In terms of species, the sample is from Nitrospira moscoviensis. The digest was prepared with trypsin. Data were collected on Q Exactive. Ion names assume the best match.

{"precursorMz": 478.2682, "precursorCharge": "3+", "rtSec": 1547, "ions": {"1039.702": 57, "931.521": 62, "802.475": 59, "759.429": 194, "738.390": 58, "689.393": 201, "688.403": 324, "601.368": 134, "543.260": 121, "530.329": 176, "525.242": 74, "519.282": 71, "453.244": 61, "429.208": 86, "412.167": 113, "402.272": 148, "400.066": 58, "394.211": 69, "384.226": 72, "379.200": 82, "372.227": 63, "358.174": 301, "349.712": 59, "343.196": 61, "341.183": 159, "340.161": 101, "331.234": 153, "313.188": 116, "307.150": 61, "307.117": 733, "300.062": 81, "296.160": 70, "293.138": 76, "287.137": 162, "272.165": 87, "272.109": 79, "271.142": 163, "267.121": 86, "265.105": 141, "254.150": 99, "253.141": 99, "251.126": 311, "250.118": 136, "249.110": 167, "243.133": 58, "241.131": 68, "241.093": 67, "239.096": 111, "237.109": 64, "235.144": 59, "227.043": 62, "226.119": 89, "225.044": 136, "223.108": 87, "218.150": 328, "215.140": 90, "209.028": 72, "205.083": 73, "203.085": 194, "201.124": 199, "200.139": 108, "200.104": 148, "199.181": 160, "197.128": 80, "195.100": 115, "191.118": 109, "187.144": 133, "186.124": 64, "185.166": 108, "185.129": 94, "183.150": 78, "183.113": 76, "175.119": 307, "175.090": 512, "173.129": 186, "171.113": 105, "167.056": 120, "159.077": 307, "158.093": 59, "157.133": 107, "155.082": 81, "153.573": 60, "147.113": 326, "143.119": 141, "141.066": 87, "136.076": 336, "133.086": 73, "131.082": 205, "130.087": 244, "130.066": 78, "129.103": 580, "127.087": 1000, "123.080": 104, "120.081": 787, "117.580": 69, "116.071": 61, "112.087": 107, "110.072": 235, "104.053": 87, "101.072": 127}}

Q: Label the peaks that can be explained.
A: 147.113 [y1], 218.150 [y2], 331.234 [y3], 402.272 [y4], 530.329 [y5], 601.368 [y6], 688.403 [y7], 203.085 [b2], 129.103 [y1-H2O], 130.087 [y1-NH3], 200.139 [y2-H2O], 201.124 [y2-NH3], 543.260 [b6-H2O], 175.090 [a2], 271.142 [internal AQA], 287.137 [internal SAQ], 313.188 [internal QAI], 343.196 [internal LASA], 358.174 [internal ASAQ], 384.226 [internal AQAI], 101.072 [imm Q], 104.053 [imm M]

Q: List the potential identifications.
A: AMTGLSLASAQAIAK (prob. 99%)

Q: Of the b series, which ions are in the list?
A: b2.

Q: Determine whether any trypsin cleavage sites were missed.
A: No missed cleavages.

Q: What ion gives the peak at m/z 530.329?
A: m/z 530.329 is labelled y5, which refers to the last 5 residues (QAIAK), charge 1+.